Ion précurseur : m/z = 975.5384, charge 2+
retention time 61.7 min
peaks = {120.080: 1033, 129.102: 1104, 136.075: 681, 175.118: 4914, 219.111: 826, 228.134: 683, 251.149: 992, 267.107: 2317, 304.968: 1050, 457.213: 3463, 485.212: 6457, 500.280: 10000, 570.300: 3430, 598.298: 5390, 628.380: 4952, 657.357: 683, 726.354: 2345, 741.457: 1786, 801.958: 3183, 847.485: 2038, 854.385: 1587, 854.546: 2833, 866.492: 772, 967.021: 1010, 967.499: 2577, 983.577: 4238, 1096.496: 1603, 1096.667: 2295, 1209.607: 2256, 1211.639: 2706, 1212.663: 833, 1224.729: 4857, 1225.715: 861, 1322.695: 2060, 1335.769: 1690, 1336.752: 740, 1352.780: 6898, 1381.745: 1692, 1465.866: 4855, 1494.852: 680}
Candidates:
1) AFEHLQQLELIKPVER, 99%
Calculated monoisotopic mass: 1949.0734 Da | Precursor error: -5.7 ppm | Matched intensity: 80% | Bond coverage: 12 of 15 | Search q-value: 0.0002 | Organism: Mus musculus | Measured neutral mass: 1949.062 Da | Order not fixed by the main ion series: A1-F2, P13-E15
Interpreted peaks: 500.280 [y4] | 1352.780 [y11] | 485.212 [b4] | 598.298 [b5] | 628.380 [y5] | 175.118 [y1] | 1224.729 [y10] | 1465.866 [y12] | 983.577 [y8] | 570.300 [a5] | 801.958 [y13++] | 854.546 [y7] | 967.499 [b8] | 726.354 [b6] | 267.107 [EH internal] | 1096.667 [y9] | 1209.607 [b10] | 1322.695 [b11] | 741.457 [y6] | 1335.769 [y11-NH3] | 120.080 [imm F] | 967.021 [precursor-NH3++] | 251.149 [HL internal] | 219.111 [b2] | 866.492 [y14++]

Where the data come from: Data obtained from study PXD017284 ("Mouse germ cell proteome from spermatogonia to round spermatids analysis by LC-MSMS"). organism=Mus musculus. Experimental condition: material: male germ cells; fraction: fraction 4. The enzyme used for digestion was trypsin. How were the spectra acquired? On Q Exactive HF, using HCD.